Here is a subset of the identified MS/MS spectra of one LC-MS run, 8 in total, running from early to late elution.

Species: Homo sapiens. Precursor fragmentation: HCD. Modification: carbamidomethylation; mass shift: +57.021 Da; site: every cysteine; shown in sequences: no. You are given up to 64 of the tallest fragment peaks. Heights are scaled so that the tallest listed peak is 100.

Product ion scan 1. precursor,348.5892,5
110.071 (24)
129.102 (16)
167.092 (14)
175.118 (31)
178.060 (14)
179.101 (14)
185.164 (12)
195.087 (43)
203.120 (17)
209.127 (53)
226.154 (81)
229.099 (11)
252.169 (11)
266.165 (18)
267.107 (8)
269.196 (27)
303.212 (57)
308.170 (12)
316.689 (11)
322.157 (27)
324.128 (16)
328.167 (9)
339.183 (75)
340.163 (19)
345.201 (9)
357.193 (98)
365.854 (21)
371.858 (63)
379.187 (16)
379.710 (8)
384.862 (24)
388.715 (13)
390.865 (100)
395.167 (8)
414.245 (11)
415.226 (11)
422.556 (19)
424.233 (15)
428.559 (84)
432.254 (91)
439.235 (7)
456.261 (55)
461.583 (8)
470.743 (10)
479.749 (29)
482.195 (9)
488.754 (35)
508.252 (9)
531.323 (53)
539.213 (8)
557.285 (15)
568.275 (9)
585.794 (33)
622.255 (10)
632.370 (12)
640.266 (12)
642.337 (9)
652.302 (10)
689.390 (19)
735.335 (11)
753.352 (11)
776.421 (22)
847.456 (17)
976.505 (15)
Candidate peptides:
1. KPMVLGHEASGTVEKVG: strong
Measured neutral mass: 1737.910 Da
Identified fragments: imm H at 110.071 | b3²⁺ at 179.101 | b2-NH3 at 209.127 | b2 at 226.154 | y5²⁺ at 266.165 | y6-NH3²⁺ at 308.170 | y6²⁺ at 316.689 | b3-H2O at 339.183 | b3-NH3 at 340.163 | y7²⁺ at 345.201 | b3 at 357.193 | y11³⁺ at 371.858 | y8-H2O²⁺ at 379.710 | y8²⁺ at 388.715 | y12³⁺ at 390.865 | int(GHEA) at 395.167 | y4-H2O at 414.245 | y4-NH3 at 415.226 | y9²⁺ at 424.233 | y13³⁺ at 428.559 | y4 at 432.254 | b4-NH3 at 439.235 | b4 at 456.261 | y14³⁺ at 461.583 | y10-H2O²⁺ at 479.749 | y10²⁺ at 488.754 | y5 at 531.323 | y11²⁺ at 557.285 | y12²⁺ at 585.794 | y6 at 632.370 | y13²⁺ at 642.337 | y7 at 689.390 | y8 at 776.421 | y9 at 847.456 | y10 at 976.505

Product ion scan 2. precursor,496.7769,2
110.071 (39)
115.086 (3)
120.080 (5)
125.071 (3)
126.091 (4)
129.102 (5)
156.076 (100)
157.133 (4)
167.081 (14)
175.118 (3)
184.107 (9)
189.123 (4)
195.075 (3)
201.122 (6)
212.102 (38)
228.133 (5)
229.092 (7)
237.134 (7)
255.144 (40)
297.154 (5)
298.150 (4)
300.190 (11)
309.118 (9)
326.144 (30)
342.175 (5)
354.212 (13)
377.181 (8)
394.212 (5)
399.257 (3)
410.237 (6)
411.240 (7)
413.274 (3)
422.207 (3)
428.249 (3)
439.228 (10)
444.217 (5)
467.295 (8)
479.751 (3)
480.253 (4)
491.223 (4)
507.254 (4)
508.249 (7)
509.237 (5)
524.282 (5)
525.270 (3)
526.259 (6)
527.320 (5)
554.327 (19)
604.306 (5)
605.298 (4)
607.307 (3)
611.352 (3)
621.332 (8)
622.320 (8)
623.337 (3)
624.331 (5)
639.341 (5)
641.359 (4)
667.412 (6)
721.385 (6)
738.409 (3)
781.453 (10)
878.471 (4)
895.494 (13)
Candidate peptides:
1. PNNLSLVVH: very strong
Measured neutral mass: 991.539 Da
Identified fragments: imm H at 110.071 | y1 at 156.076 | a2 at 184.107 | b2-NH3 at 195.075 | int(LS) at 201.122 | b2 at 212.102 | int(NL) at 228.133 | int(NN) at 229.092 | y2-H2O at 237.134 | y2 at 255.144 | a3 at 298.150 | int(SLV) at 300.190 | b3-NH3 at 309.118 | b3 at 326.144 | int(NNL) at 342.175 | y3 at 354.212 | int(SLVV) at 399.257 | int(LSLV) at 413.274 | int(NLSL) at 428.249 | b4 at 439.228 | y4 at 467.295 | b5-H2O at 508.249 | b5-NH3 at 509.237 | b5 at 526.259 | y5 at 554.327 | a6 at 611.352 | b6-H2O at 621.332 | b6-NH3 at 622.320 | b6 at 639.341 | y6 at 667.412 | b7-NH3 at 721.385 | b7 at 738.409 | y7 at 781.453 | y8-NH3 at 878.471 | y8 at 895.494

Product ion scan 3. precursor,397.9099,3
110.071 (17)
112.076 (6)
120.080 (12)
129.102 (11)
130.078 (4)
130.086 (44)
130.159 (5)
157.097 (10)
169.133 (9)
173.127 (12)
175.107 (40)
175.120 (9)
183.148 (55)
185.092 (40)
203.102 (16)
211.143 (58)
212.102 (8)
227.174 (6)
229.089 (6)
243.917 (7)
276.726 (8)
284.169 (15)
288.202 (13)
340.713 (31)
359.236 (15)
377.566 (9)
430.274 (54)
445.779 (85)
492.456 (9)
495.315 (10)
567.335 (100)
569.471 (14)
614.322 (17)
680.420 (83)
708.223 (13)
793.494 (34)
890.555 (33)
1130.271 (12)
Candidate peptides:
1. TTVPLLHAAIR: very strong
Measured neutral mass: 1190.708 Da
Identified fragments: imm H at 110.071 | a2 at 175.107 | y1 at 175.120 | int(PL-CO) at 183.148 | b2-H2O at 185.092 | b2 at 203.102 | int(PL) at 211.143 | int(LL) at 227.174 | y5²⁺ at 284.169 | y2 at 288.202 | y6²⁺ at 340.713 | y3 at 359.236 | y4 at 430.274 | y8²⁺ at 445.779 | y9²⁺ at 495.315 | y5 at 567.335 | y6 at 680.420 | y7 at 793.494 | y8 at 890.555

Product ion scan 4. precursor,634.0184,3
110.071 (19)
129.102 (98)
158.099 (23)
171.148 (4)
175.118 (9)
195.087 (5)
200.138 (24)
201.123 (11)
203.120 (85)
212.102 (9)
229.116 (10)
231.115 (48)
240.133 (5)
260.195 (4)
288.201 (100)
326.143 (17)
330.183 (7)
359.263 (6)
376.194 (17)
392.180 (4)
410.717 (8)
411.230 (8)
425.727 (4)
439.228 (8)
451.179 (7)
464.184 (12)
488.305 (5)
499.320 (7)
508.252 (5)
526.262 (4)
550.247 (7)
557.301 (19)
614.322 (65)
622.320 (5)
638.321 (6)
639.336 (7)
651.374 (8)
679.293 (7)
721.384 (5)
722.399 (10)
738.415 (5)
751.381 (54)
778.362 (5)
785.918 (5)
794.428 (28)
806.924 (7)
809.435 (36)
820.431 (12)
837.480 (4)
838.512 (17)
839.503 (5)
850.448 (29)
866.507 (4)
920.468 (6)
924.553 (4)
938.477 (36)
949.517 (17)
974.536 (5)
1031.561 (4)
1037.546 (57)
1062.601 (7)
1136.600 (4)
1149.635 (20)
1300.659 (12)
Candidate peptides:
1. [+42.0106]-AAKPNNLSLVVHGPGDLR: very strong
Measured neutral mass: 1899.033 Da
Identified fragments: imm H at 110.071 | y1 at 175.118 | int(GPG) at 212.102 | y2 at 288.201 | int(PNN) at 326.143 | y7²⁺ at 376.194 | b8-H2O²⁺ at 410.717 | int(AKPN) at 411.230 | y8²⁺ at 425.727 | int(PNNL) at 439.228 | int(PNNLS) at 526.262 | y5 at 557.301 | y6 at 614.322 | b6 at 638.321 | y7 at 751.381 | y15-NH3²⁺ at 785.918 | y15²⁺ at 794.428 | b16²⁺ at 806.924 | b8-H2O at 820.431 | y8 at 850.448 | y9 at 949.517 | y10 at 1062.601 | y11 at 1149.635

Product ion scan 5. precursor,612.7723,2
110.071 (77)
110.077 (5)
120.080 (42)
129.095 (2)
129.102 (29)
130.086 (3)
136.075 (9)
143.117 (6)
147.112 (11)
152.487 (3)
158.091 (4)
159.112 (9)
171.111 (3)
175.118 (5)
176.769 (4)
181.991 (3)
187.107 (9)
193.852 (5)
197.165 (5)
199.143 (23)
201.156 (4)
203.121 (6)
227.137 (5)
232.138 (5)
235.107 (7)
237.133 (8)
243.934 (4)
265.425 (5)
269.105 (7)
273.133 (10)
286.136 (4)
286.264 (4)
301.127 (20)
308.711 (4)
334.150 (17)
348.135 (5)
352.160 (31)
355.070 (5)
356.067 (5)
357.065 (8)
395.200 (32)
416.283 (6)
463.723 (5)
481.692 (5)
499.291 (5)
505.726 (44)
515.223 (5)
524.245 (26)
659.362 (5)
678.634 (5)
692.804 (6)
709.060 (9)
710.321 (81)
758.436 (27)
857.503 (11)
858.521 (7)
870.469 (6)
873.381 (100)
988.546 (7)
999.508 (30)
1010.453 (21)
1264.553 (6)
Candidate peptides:
1. DVHYWEYGR: very strong
Measured neutral mass: 1223.530 Da
Identified fragments: imm H at 110.071 | imm Y at 136.075 | y1-NH3 at 158.091 | y1 at 175.118 | a2 at 187.107 | y2 at 232.138 | int(VH) at 237.133 | int(HY-CO) at 273.133 | int(HY) at 301.127 | b3-H2O at 334.150 | b3 at 352.160 | y3 at 395.200 | y7²⁺ at 505.726 | b4 at 515.223 | y4 at 524.245 | y5 at 710.321 | y6 at 873.381 | y7 at 1010.453

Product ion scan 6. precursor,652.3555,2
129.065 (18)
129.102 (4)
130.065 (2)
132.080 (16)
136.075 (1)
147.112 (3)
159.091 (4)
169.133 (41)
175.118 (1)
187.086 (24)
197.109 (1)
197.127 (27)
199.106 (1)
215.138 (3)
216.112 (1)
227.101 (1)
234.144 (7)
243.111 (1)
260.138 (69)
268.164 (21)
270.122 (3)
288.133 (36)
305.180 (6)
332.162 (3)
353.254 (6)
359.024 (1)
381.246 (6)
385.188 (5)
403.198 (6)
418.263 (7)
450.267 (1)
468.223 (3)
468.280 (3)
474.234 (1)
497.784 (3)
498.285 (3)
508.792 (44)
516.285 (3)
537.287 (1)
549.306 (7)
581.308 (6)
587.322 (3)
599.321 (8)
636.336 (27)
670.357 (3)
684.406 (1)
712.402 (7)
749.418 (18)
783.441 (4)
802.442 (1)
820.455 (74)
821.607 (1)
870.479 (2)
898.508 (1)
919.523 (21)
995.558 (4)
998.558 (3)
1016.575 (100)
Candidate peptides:
1. TWPVAISMLASK: very strong
Measured neutral mass: 1302.696 Da
Identified fragments: y1-H2O at 129.102 | y1 at 147.112 | imm W at 159.091 | int(PV-CO) at 169.133 | int(PV) at 197.127 | y2 at 234.144 | a2 at 260.138 | int(PVA) at 268.164 | b2-H2O at 270.122 | b2 at 288.133 | y3 at 305.180 | int(ISM) at 332.162 | int(PVAI) at 381.246 | b3 at 385.188 | int(AISM) at 403.198 | y4 at 418.263 | int(PVAIS) at 468.280 | y10²⁺ at 508.792 | y5 at 549.306 | int(PVAISM) at 599.321 | y6 at 636.336 | y7 at 749.418 | y8-H2O at 802.442 | y8 at 820.455 | y9 at 919.523 | y10-H2O at 998.558 | y10 at 1016.575

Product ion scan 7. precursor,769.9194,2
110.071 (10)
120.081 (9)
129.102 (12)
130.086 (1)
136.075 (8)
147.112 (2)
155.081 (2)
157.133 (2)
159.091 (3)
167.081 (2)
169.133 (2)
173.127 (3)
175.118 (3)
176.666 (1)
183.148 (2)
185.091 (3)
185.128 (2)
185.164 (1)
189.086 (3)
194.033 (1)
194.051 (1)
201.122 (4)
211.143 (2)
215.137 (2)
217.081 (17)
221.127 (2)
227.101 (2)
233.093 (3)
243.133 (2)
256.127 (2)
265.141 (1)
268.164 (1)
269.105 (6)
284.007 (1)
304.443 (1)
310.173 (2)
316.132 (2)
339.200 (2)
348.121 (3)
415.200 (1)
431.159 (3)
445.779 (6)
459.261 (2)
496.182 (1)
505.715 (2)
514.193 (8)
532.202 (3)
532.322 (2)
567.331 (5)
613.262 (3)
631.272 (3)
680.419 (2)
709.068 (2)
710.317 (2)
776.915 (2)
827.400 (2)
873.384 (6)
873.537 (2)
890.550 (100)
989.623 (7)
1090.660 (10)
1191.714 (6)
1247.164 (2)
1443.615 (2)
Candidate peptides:
1. SEMTTVPLLHAAIR: very strong
Measured neutral mass: 1537.824 Da
Identified fragments: imm H at 110.071 | int(AI-CO) at 157.133 | int(TV-CO) at 173.127 | y1 at 175.118 | int(PL-CO) at 183.148 | int(AI) at 185.128 | a2 at 189.086 | int(TV) at 201.122 | int(PL) at 211.143 | b2 at 217.081 | int(MT) at 233.093 | b3 at 348.121 | b4-H2O at 431.159 | y8²⁺ at 445.779 | b5-H2O at 532.202 | int(PLLHA) at 532.322 | y5 at 567.331 | b6-H2O at 631.272 | y6 at 680.419 | y8 at 890.550 | y9 at 989.623 | y10 at 1090.660 | y11 at 1191.714

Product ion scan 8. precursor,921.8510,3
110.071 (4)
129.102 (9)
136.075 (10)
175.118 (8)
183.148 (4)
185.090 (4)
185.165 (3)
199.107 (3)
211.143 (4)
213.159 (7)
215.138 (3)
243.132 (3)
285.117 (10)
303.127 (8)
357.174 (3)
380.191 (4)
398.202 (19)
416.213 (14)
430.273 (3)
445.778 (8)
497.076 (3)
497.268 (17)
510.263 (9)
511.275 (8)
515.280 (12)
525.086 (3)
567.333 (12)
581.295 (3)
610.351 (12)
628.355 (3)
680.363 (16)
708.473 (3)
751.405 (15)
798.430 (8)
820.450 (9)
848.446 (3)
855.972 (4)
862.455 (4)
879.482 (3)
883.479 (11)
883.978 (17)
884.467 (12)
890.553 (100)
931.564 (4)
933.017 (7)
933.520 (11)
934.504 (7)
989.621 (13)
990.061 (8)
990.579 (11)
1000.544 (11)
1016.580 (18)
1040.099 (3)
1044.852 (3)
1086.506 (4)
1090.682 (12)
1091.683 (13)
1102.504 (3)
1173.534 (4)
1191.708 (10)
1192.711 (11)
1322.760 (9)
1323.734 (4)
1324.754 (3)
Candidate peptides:
1. TRSGGNLVLVGLGSEMTTVPLLHAAIR selected as M+1: strong
Measured neutral mass: 2762.531 Da (M+1 peak)
Identified fragments: imm H at 110.071 | y1 at 175.118 | y4 at 430.273 | y8²⁺ at 445.778 | y5 at 567.333 | y15²⁺ at 798.430 | y17²⁺ at 883.479 | y17²⁺ isotope at 883.978 | y8 at 890.553 | y18²⁺ at 933.017 | y18²⁺ isotope at 933.520 | y9 at 989.621 | y10 at 1090.682 | y10 isotope at 1091.683 | y11 at 1191.708 | y11 isotope at 1192.711 | y12 at 1322.760